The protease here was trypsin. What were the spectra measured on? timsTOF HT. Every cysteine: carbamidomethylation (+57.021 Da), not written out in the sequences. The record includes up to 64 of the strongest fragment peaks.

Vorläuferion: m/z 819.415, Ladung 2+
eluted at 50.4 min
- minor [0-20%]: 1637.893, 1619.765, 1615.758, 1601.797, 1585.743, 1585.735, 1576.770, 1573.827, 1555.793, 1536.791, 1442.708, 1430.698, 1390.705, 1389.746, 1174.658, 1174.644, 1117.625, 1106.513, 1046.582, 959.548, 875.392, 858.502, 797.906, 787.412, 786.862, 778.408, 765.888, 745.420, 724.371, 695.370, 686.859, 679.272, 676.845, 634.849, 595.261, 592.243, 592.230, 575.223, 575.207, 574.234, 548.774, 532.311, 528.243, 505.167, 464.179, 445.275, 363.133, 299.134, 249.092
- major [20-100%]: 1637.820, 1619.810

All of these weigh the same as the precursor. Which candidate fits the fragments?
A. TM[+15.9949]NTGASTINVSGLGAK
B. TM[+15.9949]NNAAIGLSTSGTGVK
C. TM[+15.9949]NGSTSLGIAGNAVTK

Best fit: A
The counts of b and y ions that match are 17 for A, 5 for B and 7 for C.

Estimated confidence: 99%
Marked peaks: 249.092 -> b2, 299.134 -> b3-CH4SO, 363.133 -> b3, 445.275 -> y5, 464.179 -> b4, 528.243 -> b6-CH4SO, 532.311 -> y6, 574.234 -> b6-H2O, 575.207 -> b6-NH3, 592.243 -> b6, 679.272 -> b7, 686.859 -> y15-NH3 2+, 695.370 -> y15 2+, 745.420 -> y8, 787.412 -> p-CH4SO 2+, 858.502 -> y9, 875.392 -> b9-H2O, 959.548 -> y10, 1046.582 -> y11, 1106.513 -> b11, 1117.625 -> y12, 1174.644 -> y13, 1389.746 -> y15, 1536.791 -> y16, 1637.820 -> p